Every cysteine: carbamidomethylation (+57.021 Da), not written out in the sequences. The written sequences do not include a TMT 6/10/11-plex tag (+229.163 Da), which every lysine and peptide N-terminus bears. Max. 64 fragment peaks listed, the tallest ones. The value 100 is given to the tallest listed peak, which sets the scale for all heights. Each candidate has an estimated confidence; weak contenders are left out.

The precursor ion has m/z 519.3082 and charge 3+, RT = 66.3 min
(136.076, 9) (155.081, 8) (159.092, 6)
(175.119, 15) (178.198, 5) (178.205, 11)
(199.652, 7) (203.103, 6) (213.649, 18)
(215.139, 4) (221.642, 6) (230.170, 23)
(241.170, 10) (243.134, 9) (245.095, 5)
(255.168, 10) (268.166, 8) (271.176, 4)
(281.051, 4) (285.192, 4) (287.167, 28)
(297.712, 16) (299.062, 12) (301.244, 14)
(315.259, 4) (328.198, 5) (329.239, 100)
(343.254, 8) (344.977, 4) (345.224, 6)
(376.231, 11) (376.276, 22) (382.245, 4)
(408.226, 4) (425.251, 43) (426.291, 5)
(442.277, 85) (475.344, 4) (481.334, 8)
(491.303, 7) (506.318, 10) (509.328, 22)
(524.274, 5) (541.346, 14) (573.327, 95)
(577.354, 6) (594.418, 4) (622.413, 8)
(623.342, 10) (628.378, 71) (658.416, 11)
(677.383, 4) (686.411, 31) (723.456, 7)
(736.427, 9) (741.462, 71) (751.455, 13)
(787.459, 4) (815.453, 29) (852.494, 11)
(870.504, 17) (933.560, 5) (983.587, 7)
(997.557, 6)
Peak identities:
175.119 → y1
345.224 → y3
442.277 → y4
221.642 → y4++
541.346 → y5
271.176 → y5++
628.378 → y6
741.462 → y7
870.504 → y8
983.587 → y9
329.239 → b1
426.291 → b2
573.327 → b3
686.411 → b4
815.453 → b5
328.198 → y3-NH3
425.251 → y4-NH3
723.456 → y7-H2O
852.494 → y8-H2O
509.328 → b3-CH4SO
622.413 → b4-CH4SO
751.455 → b5-CH4SO
997.557 → b7-H2O
301.244 → a1
658.416 → a4
787.459 → a5
155.081 → int PG
215.139 → int LE-CO
243.134 → int LE
245.095 → int PM(ox)
268.166 → int PGI
230.170 → whole tag
Possible identities:
  VPM(ox)LELSVPGIR, probability 99%
Formula: C67[13C]4H123N16[15N]O19S | Monoisotopic mass: 1554.9006 Da | Precursor mass error: +1.4 ppm | Explained intensity: 74% | Bond coverage: 10 of 11 | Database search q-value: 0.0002 | Source protein: Sulfotransferase 1B1 (Sult1b1, Q9QWG7) | Residues: 79-90 | Protein's organism: Mus musculus | Measured neutral mass: 1554.903 Da | Residues whose order the peaks leave open: G10-I11

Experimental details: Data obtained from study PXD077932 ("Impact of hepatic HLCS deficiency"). The material is from Mus musculus. Peptides were produced with trypsin as the protease. Recorded with HCD fragmentation (instrument: Orbitrap Fusion Lumos).